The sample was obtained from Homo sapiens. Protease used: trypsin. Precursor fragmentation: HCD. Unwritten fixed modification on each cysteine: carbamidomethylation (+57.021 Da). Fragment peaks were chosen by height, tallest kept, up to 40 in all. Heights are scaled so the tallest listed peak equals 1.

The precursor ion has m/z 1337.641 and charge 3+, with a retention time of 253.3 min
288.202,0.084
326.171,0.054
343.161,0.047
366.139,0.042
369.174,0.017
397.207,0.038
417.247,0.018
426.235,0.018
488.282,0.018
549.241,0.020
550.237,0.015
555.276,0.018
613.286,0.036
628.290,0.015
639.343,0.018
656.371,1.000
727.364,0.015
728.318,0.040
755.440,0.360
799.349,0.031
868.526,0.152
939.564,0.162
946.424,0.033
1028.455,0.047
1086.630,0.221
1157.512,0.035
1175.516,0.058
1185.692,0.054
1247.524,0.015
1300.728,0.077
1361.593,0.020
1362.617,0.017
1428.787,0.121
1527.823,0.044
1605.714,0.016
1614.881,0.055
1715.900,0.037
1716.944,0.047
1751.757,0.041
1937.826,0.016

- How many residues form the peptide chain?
  Peptide length = 36 residues.

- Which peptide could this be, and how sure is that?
  TQPVEATDDAFWDQFWADTATSVQDVFALVPAAEIR
Certainty: 99%
Runners-up: none found

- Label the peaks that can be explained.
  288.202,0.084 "y2"
326.171,0.054 "PVE internal"
343.161,0.047 "VQD internal"
366.139,0.042 "unassigned"
369.174,0.017 "PAAE internal"
397.207,0.038 "PVEA internal"
417.247,0.018 "y3"
426.235,0.018 "b4"
488.282,0.018 "y4"
549.241,0.020 "unassigned"
550.237,0.015 "unassigned"
555.276,0.018 "b5"
613.286,0.036 "PVEATD internal"
628.290,0.015 "unassigned"
639.343,0.018 "y6-NH3"
656.371,1.000 "y6"
727.364,0.015 "b7"
728.318,0.040 "unassigned"
755.440,0.360 "y7"
799.349,0.031 "unassigned"
868.526,0.152 "y8"
939.564,0.162 "y9"
946.424,0.033 "unassigned"
1028.455,0.047 "b10"
1086.630,0.221 "y10"
1157.512,0.035 "b11-H2O"
1175.516,0.058 "b11"
1185.692,0.054 "y11"
1247.524,0.015 "unassigned"
1300.728,0.077 "y12"
1361.593,0.020 "b12"
1362.617,0.017 "unassigned"
1428.787,0.121 "y13"
1527.823,0.044 "y14"
1605.714,0.016 "unassigned"
1614.881,0.055 "y15"
1715.900,0.037 "y16"
1716.944,0.047 "unassigned"
1751.757,0.041 "b15"
1937.826,0.016 "b16"

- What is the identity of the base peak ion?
  m/z 656.371 is assigned as y6, that is, the last 6 residues (PAAEIR), charge 1+.